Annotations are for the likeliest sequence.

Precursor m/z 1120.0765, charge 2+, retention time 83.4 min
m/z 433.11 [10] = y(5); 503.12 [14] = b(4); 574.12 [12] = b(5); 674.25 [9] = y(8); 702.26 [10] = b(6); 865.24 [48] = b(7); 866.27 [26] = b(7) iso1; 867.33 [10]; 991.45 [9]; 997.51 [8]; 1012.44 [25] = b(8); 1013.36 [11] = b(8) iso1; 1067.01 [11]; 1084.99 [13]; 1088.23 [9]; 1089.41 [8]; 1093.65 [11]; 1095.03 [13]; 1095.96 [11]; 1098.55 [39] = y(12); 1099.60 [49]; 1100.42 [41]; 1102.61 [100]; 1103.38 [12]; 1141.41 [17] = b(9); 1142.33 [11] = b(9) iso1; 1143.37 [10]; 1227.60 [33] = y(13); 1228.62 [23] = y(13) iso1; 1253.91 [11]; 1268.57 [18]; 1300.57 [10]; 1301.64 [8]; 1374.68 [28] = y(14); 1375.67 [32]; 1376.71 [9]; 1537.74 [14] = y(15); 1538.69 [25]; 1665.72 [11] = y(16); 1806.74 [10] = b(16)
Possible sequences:
#1 [+57.0215]-VSQMAQYFEPLTLAAVGAASK (possible)
Observed mass: 2238.138 Da

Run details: The proteins were cleaved with trypsin. The fragments were produced by CID. Fragment masses are of low resolution, good to about 0.5 m/z.